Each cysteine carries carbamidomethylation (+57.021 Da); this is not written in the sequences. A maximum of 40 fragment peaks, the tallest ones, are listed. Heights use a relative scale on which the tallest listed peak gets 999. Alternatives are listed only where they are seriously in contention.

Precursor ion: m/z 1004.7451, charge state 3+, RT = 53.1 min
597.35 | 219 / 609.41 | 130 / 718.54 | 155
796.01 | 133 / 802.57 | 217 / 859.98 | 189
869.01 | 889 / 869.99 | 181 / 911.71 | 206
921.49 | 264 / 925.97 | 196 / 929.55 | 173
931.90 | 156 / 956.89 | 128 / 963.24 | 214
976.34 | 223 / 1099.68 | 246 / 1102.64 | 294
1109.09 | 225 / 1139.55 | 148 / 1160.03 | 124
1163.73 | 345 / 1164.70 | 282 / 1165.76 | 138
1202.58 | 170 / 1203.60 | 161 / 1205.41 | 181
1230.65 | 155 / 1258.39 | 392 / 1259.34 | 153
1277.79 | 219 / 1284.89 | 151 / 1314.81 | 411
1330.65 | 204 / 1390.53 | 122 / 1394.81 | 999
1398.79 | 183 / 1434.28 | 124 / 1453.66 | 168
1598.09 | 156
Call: SHCIAEVENDEMPADLPSLAADFVESK with a calcium ion in place of two protons (+37.947 Da); the site is not settled
ID confidence: weak
Could also be: none close
Measured neutral mass: 3011.213 Da
Labelled peaks: 609.41 [y5], 859.98 [b15-H2O++], 869.01 [b15++], 929.55 [y17++], 1099.68 [y20-H2O++], 1163.73 [y11], 1164.70 [y11 13C], 1202.58 [b22++], 1258.39 [y23++], 1314.81 [y24++], 1390.53 [b25++], 1394.81 [y25++]

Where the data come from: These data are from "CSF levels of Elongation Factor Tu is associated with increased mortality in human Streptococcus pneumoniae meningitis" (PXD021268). The specimen is from Homo sapiens. Sample conditions: material: cerebrospinal fluid; clinical group: pneumococcal meningitis; time: hospital admission, before antibiotics. Protease: trypsin. Instrument = LTQ Orbitrap; fragmentation = CID. Fragment masses are of low resolution, good to about 0.5 m/z.